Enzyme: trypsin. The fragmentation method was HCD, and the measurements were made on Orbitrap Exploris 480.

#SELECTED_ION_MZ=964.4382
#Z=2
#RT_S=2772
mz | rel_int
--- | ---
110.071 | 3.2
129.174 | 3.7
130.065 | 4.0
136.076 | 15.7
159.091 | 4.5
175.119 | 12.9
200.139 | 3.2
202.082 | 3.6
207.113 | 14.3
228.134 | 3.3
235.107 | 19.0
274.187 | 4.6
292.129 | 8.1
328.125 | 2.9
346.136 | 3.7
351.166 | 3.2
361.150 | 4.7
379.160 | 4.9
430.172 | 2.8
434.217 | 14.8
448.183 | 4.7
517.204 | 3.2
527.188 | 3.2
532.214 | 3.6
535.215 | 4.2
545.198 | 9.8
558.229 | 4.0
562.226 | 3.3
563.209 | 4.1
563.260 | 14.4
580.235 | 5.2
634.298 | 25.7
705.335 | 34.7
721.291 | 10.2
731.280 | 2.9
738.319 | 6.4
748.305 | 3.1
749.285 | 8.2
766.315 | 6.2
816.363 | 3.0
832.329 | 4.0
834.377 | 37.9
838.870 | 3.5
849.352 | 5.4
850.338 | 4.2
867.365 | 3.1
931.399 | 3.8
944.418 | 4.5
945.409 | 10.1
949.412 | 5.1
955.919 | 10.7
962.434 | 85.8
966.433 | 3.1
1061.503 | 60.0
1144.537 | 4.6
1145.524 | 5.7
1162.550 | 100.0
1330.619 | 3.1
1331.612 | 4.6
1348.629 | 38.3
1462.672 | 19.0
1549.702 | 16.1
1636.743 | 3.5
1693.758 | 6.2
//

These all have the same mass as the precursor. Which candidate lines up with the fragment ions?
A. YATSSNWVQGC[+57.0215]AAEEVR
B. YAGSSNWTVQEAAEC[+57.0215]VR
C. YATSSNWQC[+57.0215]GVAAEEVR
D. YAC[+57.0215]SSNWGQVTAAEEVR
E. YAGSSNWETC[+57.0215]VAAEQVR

YAGSSNWTVQEAAEC[+57.0215]VR, option B. Per candidate, the matched b and y ions number 5 for A, 22 for B, 4 for C, 4 for D and 13 for E.

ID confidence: almost certain
Annotated peaks: [(136.076, "Imm-Y"), (159.091, "Imm-W"), (175.119, "y1"), (200.139, "internal VQ-CO"), (202.082, "internal SN"), (207.113, "a2"), (228.134, "internal VQ"), (235.107, "b2"), (274.187, "y2"), (292.129, "b3"), (346.136, "internal GSSN"), (351.166, "a4"), (361.150, "b4-H2O"), (379.160, "b4"), (434.217, "y3"), (448.183, "b5-H2O"), (562.226, "b6-H2O"), (563.209, "b6-NH3"), (563.260, "y4"), (580.235, "b6"), (634.298, "y5"), (705.335, "y6"), (738.319, "a7"), (748.305, "b7-H2O"), (749.285, "b7-NH3"), (766.315, "b7"), (816.363, "y7-H2O"), (834.377, "y7"), (838.870, "y15-NH3²⁺"), (849.352, "b8-H2O"), (850.338, "b8-NH3"), (867.365, "b8"), (944.418, "y8-H2O"), (945.409, "y8-NH3"), (949.412, "b9-NH3"), (955.919, "p-NH3²⁺"), (962.434, "y8"), (966.433, "b9"), (1061.503, "y9"), (1144.537, "y10-H2O"), (1145.524, "y10-NH3"), (1162.550, "y10"), (1330.619, "y11-H2O"), (1331.612, "y11-NH3"), (1348.629, "y11"), (1462.672, "y12"), (1549.702, "y13"), (1636.743, "y14"), (1693.758, "y15")]